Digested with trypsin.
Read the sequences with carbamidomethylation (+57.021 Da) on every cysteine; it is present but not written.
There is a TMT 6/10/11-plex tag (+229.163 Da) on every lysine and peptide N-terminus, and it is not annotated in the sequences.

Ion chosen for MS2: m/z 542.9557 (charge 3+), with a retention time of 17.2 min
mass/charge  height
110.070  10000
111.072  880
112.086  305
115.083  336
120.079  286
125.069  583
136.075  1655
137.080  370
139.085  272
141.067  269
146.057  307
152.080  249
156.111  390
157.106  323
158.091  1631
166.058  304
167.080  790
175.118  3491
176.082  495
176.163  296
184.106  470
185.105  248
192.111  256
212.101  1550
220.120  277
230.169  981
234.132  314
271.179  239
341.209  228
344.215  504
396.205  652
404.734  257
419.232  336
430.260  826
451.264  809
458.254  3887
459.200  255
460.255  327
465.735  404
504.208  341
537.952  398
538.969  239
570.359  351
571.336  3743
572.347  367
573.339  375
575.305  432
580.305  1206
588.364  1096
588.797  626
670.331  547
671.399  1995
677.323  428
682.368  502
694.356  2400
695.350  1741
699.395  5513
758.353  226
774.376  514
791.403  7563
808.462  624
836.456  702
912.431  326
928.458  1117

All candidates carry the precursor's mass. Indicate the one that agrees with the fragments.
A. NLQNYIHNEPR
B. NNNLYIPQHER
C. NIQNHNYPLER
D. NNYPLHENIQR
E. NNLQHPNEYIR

Option E: NNLQHPNEYIR. The counts of b and y ions that match are 4 for A, 3 for B, 7 for C, 3 for D and 14 for E.

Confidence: 0.99
Peaks accounted for:
110.070,immonium H
111.072,immonium H isotope
112.086,immonium R-NH3
136.075,immonium Y
137.080,immonium Y isotope
157.106,y1-H2O
158.091,y1-NH3
175.118,y1
184.106,internal PN-CO
212.101,internal PN
230.169,intact tag
271.179,y2-NH3
344.215,b1
396.205,y6++
430.260,a2
451.264,y3
458.254,b2
504.208,internal PNEY
571.336,b3
580.305,y4
588.797,b8++
670.331,b9++
671.399,a4
677.323,y5-NH3
682.368,b4-NH3
694.356,y5
699.395,b4
774.376,y6-NH3
791.403,y6
808.462,a5
836.456,b5
928.458,y7